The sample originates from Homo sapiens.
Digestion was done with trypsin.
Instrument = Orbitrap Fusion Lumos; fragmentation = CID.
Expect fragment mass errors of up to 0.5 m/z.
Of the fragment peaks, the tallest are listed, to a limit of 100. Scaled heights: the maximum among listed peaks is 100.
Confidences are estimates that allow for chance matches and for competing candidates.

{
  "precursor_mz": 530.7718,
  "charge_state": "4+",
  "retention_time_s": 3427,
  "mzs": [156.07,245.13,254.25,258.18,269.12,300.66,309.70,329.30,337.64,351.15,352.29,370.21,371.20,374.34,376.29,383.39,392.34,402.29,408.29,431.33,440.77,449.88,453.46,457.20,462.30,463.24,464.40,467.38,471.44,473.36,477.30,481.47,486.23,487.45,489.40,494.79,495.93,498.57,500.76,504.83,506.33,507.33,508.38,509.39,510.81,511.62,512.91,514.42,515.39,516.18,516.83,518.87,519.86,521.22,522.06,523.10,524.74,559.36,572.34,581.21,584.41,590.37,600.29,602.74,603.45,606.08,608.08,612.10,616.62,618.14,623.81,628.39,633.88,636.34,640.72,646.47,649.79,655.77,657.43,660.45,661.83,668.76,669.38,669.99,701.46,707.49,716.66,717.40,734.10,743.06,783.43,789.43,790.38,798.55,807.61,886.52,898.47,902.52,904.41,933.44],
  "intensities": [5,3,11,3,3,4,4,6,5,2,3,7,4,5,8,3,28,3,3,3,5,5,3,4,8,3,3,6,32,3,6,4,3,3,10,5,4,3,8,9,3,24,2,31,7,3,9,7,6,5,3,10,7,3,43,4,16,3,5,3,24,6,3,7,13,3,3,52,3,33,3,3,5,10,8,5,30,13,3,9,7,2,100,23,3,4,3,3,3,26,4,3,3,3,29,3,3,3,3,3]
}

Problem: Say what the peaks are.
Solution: 156.07 is y1 | 254.25 is y4^2 | 269.12 is y2 | 370.21 is y3 | 392.34 is y6^2 | 471.44 is b6^2 | 489.40 is y4-H2O | 507.33 is y4 | 508.38 is y4 13C | 584.41 is a3 or b13^3 | 612.10 is b9^2 | 618.14 is b14^3 | 636.34 is y5 | 655.77 is b15^3 | 660.45 is b10-H2O^2 | 669.38 is b10^2 | 743.06 is b11^2 | 783.43 is y6 | 807.61 is b12^2 | 898.47 is y7

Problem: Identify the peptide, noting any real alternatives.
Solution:
  (tmt)-ERPEISPPSDFEHTIH | confident

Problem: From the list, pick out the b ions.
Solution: b6, b9, b10, b11, b12, b14 and b15.

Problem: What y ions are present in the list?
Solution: y1, y2, y3, y4, y5, y6 and y7.

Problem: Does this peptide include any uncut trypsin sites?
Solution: None were missed.

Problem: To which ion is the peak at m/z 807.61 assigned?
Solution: mz=807.61; ion=b12^2; description=the first 12 residues (ERPEISPPSDFE), charge 2+